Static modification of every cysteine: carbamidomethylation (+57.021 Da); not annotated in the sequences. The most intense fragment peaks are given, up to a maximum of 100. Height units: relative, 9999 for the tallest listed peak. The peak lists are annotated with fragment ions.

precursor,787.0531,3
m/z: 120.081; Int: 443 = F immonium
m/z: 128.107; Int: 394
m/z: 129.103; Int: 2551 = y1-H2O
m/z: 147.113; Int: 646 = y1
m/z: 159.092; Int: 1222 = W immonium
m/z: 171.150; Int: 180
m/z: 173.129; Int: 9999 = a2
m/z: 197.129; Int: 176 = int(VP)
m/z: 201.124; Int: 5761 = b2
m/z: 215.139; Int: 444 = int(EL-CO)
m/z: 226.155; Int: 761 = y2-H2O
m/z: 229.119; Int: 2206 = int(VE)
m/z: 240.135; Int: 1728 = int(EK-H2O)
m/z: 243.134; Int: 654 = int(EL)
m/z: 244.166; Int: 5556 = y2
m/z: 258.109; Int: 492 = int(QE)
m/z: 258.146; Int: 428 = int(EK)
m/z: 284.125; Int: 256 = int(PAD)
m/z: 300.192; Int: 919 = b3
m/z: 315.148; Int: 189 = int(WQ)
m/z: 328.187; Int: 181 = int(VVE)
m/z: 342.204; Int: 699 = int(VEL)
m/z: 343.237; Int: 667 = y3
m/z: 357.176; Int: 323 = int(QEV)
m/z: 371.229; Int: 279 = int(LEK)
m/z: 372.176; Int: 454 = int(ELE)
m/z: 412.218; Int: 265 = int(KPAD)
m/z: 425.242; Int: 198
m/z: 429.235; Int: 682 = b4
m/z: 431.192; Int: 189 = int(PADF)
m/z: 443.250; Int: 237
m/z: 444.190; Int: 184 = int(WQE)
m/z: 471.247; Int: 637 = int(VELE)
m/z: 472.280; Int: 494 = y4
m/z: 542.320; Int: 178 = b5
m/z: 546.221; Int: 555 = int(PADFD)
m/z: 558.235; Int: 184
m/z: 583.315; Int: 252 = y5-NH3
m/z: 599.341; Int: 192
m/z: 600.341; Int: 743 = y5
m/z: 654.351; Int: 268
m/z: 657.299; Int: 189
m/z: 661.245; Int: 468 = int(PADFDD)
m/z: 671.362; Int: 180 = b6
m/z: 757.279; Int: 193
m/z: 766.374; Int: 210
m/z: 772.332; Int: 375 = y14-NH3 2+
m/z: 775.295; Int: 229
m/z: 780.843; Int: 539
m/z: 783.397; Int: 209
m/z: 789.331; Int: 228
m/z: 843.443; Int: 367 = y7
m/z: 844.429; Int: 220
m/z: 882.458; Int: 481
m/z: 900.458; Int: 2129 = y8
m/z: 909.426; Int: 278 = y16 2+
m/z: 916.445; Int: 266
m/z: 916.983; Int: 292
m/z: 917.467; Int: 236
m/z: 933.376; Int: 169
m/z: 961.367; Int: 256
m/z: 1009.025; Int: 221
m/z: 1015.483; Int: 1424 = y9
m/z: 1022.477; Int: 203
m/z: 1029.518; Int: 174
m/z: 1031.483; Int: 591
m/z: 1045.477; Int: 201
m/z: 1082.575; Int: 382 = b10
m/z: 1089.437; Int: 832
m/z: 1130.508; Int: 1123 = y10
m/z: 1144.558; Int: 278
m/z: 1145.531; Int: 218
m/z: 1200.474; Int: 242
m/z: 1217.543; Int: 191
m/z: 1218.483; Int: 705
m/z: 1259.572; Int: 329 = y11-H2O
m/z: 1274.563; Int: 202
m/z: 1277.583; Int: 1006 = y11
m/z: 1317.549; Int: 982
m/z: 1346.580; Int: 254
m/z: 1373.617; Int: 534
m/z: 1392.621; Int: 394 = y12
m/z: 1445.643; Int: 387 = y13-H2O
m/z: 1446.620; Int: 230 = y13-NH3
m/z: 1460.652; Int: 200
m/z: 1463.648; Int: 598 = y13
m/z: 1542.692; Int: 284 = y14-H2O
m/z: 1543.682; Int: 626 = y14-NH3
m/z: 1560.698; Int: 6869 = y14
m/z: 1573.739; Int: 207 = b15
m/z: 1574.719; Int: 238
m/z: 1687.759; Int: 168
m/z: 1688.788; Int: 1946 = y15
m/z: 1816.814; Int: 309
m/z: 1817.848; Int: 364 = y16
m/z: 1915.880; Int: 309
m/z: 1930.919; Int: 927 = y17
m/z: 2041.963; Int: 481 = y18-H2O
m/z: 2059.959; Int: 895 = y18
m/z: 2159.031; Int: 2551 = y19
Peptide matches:
* TVVELEKPADFDDGGWQEVPK [high]
Mass error: -0.2 ppm
Source protein: Uncharacterized protein DDB_G0286299-like (LOC113496811, A0A7E5VV10)
Species: Trichoplusia ni
Precursor neutral mass: 2358.137 Da
Residues whose order the peaks leave open: T1-V2

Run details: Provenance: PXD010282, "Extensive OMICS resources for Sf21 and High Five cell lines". The study's record names Spodoptera frugiperda and Trichoplusia ni. Recorded for this sample: strain: High Five; material: cells; extract: tryptic peptides, high pH reversed-phase prefractionated; method: MaxQuant Andromeda peak list, HCD FTMS. The peptides come from proteins digested with trypsin. Charge deconvolution was applied to those fragments whose charge was readable.